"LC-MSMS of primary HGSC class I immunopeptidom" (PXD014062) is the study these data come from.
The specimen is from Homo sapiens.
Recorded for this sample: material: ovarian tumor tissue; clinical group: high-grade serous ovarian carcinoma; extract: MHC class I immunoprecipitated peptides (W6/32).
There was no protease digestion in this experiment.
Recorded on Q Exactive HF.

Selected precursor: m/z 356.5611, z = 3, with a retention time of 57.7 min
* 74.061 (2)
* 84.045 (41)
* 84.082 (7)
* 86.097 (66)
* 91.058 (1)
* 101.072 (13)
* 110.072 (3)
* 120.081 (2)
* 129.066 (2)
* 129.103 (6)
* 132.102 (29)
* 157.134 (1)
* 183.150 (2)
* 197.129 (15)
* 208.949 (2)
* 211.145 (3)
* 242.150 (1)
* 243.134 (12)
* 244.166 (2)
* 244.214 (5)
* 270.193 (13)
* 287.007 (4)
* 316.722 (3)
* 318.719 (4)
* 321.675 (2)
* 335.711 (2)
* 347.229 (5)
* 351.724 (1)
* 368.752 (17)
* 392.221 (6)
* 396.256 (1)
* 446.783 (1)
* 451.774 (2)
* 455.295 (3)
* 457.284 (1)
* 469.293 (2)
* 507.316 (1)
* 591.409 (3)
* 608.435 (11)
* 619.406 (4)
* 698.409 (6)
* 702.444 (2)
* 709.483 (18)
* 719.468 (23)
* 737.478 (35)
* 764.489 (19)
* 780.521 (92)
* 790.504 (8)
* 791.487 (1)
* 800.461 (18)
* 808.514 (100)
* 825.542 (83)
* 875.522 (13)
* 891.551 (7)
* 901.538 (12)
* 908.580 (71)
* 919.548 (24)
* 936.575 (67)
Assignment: RLRPITAQL 0.99
Modifications: none; Molecular formula: C47H86N16O12; Theoretical neutral mass: 1066.6611 Da; Explained intensity: 70%; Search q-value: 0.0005; Source protein: Dedicator of cytokinesis protein 7 (DOCK7, Q96N67); Observed mass: 1066.661 Da; Order not shown by the fragments: R1-L2, R3-I5
Marked peaks:
808.514  b7
780.521  a7
908.580  a8
936.575  b8
86.097  imm(L/I)
84.045  imm(Q-NH3)
737.478  b6
132.102  y1
919.548  b8-NH3
719.468  b6-H2O
709.483  a6
101.072  imm(Q)
270.193  b2
243.134  y2-NH3
790.504  b7-H2O
619.406  b5-NH3
318.719  b5²⁺
211.145  internal PI
74.061  imm(T)
183.150  internal PI-CO
242.150  y2-H2O
791.487  b7-NH3